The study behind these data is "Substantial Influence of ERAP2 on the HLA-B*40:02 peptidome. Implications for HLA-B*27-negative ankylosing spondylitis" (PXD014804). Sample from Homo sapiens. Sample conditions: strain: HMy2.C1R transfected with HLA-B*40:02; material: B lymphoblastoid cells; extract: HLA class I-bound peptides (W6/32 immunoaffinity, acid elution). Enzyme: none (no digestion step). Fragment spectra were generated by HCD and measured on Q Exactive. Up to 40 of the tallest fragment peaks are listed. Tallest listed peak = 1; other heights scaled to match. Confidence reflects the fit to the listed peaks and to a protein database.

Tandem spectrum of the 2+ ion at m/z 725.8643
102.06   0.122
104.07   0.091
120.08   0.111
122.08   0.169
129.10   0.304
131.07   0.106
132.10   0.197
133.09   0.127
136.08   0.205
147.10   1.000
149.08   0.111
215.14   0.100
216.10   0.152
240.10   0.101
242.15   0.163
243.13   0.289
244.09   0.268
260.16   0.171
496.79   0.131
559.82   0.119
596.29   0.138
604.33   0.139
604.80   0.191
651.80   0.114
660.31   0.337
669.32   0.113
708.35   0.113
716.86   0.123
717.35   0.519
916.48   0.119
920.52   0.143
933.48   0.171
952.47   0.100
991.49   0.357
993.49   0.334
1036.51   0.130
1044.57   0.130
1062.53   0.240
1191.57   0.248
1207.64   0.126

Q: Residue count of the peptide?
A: Its length is 11 residues.

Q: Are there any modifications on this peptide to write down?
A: No, nothing to report.

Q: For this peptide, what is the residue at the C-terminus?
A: L/I (leucine or isoleucine).

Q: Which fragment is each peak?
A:
| m/z | ion |
|---|---|
| 132.10 | y1 +L |
| 260.16 | y2 +Q |
| 916.48 | y7 |
| 1044.57 | y8 +K |
| 1207.64 | y9 +Y |
| 604.33 | y9²⁺ |
| 244.09 | b2 +NE |
| 933.48 | b7 |
| 1062.53 | b8 +E |
| 1191.57 | b9 +E |
| 596.29 | b9²⁺ |
| 660.31 | b10²⁺ +Q |
| 242.15 | y2-H2O |
| 243.13 | y2-NH3 |
| 651.80 | b10-NH3²⁺ |
| 216.10 | a2 |
| 716.86 | precursor-H2O²⁺ |
| 717.35 | precursor-NH3²⁺ |
| 102.06 | E immonium |
| 136.08 | Y immonium |

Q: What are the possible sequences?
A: NEYKREIEEQL (confidence 0.99)

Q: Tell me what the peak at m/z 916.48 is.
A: m/z 916.48 is assigned as y7, that is, the last 7 residues (REIEEQL), charge 1+.

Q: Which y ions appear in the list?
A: y1, y2, y7, y8 and y9.

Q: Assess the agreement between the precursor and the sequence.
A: Theoretical m/z = 725.8623, thus error = +2.8 ppm.

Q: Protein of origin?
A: Centriole and centriolar satellite protein OFD1 (OFD1, O75665), residues 201 to 211.